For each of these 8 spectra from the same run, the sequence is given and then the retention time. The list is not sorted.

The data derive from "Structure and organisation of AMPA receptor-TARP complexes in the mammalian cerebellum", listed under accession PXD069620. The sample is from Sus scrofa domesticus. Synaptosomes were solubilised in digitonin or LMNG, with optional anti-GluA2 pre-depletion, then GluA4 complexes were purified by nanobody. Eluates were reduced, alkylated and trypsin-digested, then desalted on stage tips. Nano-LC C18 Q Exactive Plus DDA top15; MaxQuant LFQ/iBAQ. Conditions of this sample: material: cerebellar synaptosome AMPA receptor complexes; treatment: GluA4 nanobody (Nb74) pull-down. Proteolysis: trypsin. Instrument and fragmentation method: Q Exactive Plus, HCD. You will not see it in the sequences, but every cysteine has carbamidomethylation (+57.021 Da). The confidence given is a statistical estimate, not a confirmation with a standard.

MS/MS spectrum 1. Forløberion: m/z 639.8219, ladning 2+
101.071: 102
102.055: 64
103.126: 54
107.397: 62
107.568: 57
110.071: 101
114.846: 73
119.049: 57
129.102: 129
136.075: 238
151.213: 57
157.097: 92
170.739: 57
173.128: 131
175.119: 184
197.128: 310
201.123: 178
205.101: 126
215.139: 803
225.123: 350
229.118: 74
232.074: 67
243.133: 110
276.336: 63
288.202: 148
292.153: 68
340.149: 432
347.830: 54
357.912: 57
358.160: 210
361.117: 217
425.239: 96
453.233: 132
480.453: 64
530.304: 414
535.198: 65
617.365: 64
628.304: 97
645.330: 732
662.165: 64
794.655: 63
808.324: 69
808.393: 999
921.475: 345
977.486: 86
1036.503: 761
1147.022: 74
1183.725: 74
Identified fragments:
| m/z | ion |
|---|---|
| 175.12 | y1 |
| 288.20 | y2 |
| 530.30 | y4 |
| 645.33 | y5 |
| 808.39 | y6 |
| 921.48 | y7 |
| 1036.50 | y8 |
| 243.13 | b2 |
| 358.16 | b3 |
| 628.30 | y5-NH3 |
| 225.12 | b2-H2O |
| 340.15 | b3-H2O |
| 453.23 | b4-H2O |
| 102.06 | a1 |
| 215.14 | a2 |
| 201.12 | int(LD-CO) |
| 229.12 | int(LD) |
| 101.07 | imm Q |
| 136.08 | imm Y |
Sequence: ELDLYDNQIR, 0.99
RT: 56.7 min

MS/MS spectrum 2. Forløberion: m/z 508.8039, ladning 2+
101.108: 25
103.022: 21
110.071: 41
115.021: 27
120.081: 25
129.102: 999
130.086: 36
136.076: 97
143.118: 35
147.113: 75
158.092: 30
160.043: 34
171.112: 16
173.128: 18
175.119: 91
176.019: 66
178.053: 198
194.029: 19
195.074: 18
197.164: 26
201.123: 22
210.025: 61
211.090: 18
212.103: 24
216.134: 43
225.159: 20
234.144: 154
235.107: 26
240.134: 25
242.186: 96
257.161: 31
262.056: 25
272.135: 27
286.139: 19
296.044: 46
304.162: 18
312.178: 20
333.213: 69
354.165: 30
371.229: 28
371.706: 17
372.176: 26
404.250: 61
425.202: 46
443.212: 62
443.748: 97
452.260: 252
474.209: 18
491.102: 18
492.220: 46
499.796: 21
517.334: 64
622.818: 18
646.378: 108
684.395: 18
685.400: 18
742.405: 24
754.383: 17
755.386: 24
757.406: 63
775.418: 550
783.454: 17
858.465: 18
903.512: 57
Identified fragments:
| m/z | ion |
|---|---|
| 147.11 | y1 |
| 234.14 | y2 |
| 333.21 | y3 |
| 404.25 | y4 |
| 517.33 | y5 |
| 646.38 | y6 |
| 775.42 | y7 |
| 903.51 | y8 |
| 452.26 | y8²⁺ |
| 242.19 | b2 |
| 371.23 | b3 |
| 684.40 | b6 |
| 783.45 | b7 |
| 129.10 | y1-H2O |
| 130.09 | y1-NH3 |
| 216.13 | y2-H2O |
| 757.41 | y7-H2O |
| 443.75 | y8-NH3²⁺ |
| 225.16 | b2-NH3 |
| 499.80 | prec-H2O²⁺ |
| 143.12 | int(AV-CO) |
| 171.11 | int(AV) |
| 354.17 | int(EEL-H2O) |
| 372.18 | int(EEL) |
| 443.21 | int(EELA) |
| 101.11 | imm K |
Sequence: LKEELAVSK, 0.99
RT: 23.2 min

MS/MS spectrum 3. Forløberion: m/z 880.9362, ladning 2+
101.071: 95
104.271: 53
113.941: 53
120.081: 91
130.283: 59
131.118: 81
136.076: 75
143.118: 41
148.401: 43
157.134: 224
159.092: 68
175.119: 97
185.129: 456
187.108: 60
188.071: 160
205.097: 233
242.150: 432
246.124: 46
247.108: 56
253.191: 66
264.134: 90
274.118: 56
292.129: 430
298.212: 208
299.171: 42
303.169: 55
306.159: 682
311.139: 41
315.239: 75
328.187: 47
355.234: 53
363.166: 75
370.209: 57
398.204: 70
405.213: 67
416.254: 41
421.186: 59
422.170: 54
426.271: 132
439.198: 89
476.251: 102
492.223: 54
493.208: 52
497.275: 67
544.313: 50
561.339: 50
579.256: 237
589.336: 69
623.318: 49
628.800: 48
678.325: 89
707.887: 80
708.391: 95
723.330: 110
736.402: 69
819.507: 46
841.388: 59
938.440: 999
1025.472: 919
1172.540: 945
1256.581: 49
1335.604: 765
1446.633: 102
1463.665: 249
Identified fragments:
| m/z | ion |
|---|---|
| 175.12 | y1 |
| 306.16 | y2 |
| 421.19 | y3 |
| 492.22 | y4 |
| 579.26 | y5 |
| 678.33 | y6 |
| 841.39 | y7 |
| 938.44 | y8 |
| 1025.47 | y9 |
| 1172.54 | y10 |
| 1335.60 | y11 |
| 1463.67 | y12 |
| 185.13 | b2 |
| 298.21 | b3 |
| 426.27 | b4 |
| 589.34 | b5 |
| 736.40 | b6 |
| 1446.63 | y12-NH3 |
| 723.33 | y12-H2O²⁺ |
| 157.13 | a2 |
| 561.34 | a5 |
| 187.11 | int(VS) |
| 242.15 | int(IQ) |
| 264.13 | int(QY-CO) |
| 292.13 | int(QY) |
| 311.14 | int(YF) |
| 355.23 | int(LIQ) |
| 405.21 | int(IQY) |
| 439.20 | int(QYF) |
| 101.07 | imm Q |
| 120.08 | imm F |
| 136.08 | imm Y |
Sequence: ALIQYFSPYVSADMR, 0.99
RT: 74.2 min

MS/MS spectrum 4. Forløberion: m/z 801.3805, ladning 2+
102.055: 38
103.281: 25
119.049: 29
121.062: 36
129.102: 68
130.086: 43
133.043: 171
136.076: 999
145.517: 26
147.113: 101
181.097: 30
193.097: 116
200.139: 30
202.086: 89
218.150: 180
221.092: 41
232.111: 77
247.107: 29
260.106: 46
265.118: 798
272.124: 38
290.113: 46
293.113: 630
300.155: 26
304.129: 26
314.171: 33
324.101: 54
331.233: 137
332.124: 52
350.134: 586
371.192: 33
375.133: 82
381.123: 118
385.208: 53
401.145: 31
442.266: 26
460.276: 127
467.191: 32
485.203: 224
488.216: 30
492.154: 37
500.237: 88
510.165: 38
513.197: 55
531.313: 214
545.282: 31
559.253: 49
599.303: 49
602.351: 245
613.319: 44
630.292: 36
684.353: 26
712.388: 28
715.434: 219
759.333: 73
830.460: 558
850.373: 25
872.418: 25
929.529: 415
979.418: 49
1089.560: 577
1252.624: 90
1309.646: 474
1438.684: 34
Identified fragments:
| m/z | ion |
|---|---|
| 147.11 | y1 |
| 218.15 | y2 |
| 331.23 | y3 |
| 460.28 | y4 |
| 531.31 | y5 |
| 602.35 | y6 |
| 715.43 | y7 |
| 830.46 | y8 |
| 929.53 | y9 |
| 1089.56 | y10 |
| 545.28 | y10²⁺ |
| 1252.62 | y11 |
| 1309.65 | y12 |
| 1438.68 | y13 |
| 293.11 | b2 |
| 350.13 | b3 |
| 513.20 | b4 |
| 129.10 | y1-H2O |
| 130.09 | y1-NH3 |
| 200.14 | y2-H2O |
| 442.27 | y4-H2O |
| 332.12 | b3-H2O |
| 265.12 | a2 |
| 485.20 | a4 |
| 193.10 | int(GY-CO) |
| 221.09 | int(GY) |
| 232.11 | int(CV-CO) |
| 260.11 | int(CV) |
| 272.12 | int(AAE) |
| 300.16 | int(DLA) |
| 314.17 | int(AEI) |
| 324.10 | int(YC) |
| 371.19 | int(DLAA) |
| 375.13 | int(CVD) |
| 381.12 | int(GYC) |
| 385.21 | int(LAAE) |
| 488.22 | int(CVDL) |
| 510.17 | int(EGYC) |
| 102.06 | imm E |
| 133.04 | imm C(cam) |
| 136.08 | imm Y |
Sequence: YEGYCVDLAAEIAK, 0.99
RT: 70.5 min

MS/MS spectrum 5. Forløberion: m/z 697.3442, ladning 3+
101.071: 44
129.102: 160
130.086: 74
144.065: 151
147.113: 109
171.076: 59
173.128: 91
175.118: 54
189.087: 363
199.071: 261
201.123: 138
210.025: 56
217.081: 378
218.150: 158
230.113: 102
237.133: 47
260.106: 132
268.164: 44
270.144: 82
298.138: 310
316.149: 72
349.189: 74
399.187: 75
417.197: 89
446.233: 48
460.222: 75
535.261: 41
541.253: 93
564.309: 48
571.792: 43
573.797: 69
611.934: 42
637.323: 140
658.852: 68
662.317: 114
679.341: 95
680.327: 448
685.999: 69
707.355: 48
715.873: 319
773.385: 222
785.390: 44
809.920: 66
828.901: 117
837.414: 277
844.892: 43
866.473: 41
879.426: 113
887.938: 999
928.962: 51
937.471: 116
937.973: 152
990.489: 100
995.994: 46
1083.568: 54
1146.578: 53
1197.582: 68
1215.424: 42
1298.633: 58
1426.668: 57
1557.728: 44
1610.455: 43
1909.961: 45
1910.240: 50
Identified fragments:
| m/z | ion |
|---|---|
| 147.11 | y1 |
| 218.15 | y2 |
| 349.19 | y3 |
| 990.49 | y9 |
| 573.80 | y10²⁺ |
| 658.85 | y12²⁺ |
| 715.87 | y13²⁺ |
| 773.39 | y14²⁺ |
| 837.41 | y15²⁺ |
| 887.94 | y16²⁺ |
| 937.47 | y17²⁺ |
| 217.08 | b2 |
| 316.15 | b3 |
| 417.20 | b4 |
| 1197.58 | b11 |
| 129.10 | y1-H2O |
| 130.09 | y1-NH3 |
| 201.12 | y2-NH3 |
| 460.22 | y4-NH3 |
| 707.36 | y13-NH3²⁺ |
| 828.90 | y15-NH3²⁺ |
| 879.43 | y16-NH3²⁺ |
| 928.96 | y17-NH3²⁺ |
| 199.07 | b2-H2O |
| 298.14 | b3-H2O |
| 399.19 | b4-H2O |
| 189.09 | a2 |
| 230.11 | int(TQ) |
| 260.11 | int(QM) |
| 101.07 | imm Q |
| 937.97 | y17²⁺ isotope |
Sequence: DTVTQDNGIRPSSLEQMAK, 0.99
RT: 54.4 min

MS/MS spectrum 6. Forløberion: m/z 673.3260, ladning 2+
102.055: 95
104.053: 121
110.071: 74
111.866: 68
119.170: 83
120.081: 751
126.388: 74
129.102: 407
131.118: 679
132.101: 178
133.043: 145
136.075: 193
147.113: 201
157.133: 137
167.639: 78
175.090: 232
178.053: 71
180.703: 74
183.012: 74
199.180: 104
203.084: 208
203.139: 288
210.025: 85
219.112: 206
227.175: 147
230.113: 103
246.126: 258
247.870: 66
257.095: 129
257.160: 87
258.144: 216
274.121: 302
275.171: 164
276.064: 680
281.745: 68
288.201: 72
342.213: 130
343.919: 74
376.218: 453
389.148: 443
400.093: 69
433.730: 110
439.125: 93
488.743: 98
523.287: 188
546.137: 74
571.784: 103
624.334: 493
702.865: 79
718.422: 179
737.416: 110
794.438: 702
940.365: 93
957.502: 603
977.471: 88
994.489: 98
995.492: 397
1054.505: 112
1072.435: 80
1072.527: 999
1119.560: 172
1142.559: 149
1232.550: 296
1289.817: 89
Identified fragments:
| m/z | ion |
|---|---|
| 147.11 | y1 |
| 275.17 | y2 |
| 376.22 | y3 |
| 523.29 | y4 |
| 624.33 | y5 |
| 737.42 | y6 |
| 794.44 | y7 |
| 957.50 | y8 |
| 1072.53 | y9 |
| 1232.55 | y10 |
| 274.12 | b2 |
| 389.15 | b3 |
| 129.10 | y1-H2O |
| 257.16 | y2-H2O |
| 258.14 | y2-NH3 |
| 246.13 | a2 |
| 230.11 | int(TQ) |
| 276.06 | int(CD) |
| 439.13 | int(CDY) |
| 120.08 | imm F |
| 133.04 | imm C(cam) |
| 136.08 | imm Y |
Sequence: ICDYGLTFTQK, 0.99
RT: 61.1 min

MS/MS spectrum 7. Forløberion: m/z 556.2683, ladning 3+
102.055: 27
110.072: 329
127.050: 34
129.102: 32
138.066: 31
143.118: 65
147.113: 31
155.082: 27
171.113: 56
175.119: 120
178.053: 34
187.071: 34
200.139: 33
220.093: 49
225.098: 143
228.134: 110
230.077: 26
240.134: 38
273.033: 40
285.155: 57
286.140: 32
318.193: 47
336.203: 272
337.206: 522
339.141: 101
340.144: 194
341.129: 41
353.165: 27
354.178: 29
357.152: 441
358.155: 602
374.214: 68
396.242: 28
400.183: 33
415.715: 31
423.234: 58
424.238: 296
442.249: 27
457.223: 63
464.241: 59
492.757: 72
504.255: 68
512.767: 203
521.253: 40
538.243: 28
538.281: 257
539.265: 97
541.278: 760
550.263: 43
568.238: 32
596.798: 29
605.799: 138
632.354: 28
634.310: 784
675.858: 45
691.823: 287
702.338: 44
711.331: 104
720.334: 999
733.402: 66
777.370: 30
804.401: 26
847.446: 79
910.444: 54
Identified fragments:
| m/z | ion |
|---|---|
| 175.12 | y1 |
| 374.21 | y3 |
| 415.72 | y8²⁺ |
| 464.24 | y9²⁺ |
| 512.77 | y10²⁺ |
| 541.28 | y11²⁺ |
| 605.80 | y12²⁺ |
| 634.31 | y13²⁺ |
| 691.82 | y14²⁺ |
| 720.33 | y15²⁺ |
| 228.13 | b3 |
| 285.16 | b4 |
| 400.18 | b5 |
| 910.44 | y9-NH3 |
| 504.26 | y10-NH3²⁺ |
| 596.80 | y12-H2O²⁺ |
| 711.33 | y15-H2O²⁺ |
| 568.24 | b7-H2O |
| 200.14 | a3 |
| 550.26 | prec-H2O³⁺ |
| 143.12 | int(GL-CO) |
| 155.08 | int(GP) |
| 171.11 | int(GL) |
| 187.07 | int(GE) |
| 230.08 | int(GDG) |
| 286.14 | int(LGD) |
| 102.06 | imm E |
Sequence: GGLGDGEGPPGGRGEAQR, 0.99
RT: 19.8 min

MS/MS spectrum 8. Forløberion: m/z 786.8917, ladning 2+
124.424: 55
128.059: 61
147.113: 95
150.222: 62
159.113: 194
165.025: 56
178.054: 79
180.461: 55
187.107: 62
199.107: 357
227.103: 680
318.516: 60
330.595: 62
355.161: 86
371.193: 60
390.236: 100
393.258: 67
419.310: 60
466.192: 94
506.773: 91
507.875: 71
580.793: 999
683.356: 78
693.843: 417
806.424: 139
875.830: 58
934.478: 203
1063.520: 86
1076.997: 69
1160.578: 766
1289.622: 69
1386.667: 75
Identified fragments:
| m/z | ion |
|---|---|
| 147.11 | y1 |
| 390.24 | y4 |
| 806.42 | y8 |
| 934.48 | y9 |
| 1063.52 | y10 |
| 1160.58 | y11 |
| 580.79 | y11²⁺ |
| 1289.62 | y12 |
| 1386.67 | y13 |
| 693.84 | y13²⁺ |
| 187.11 | b2 |
| 159.11 | a2 |
| 199.11 | int(PE-CO) |
| 227.10 | int(PE) |
| 355.16 | int(PEQ) |
Sequence: SVPEPEQSETVTAAK, 0.99
RT: 28.9 min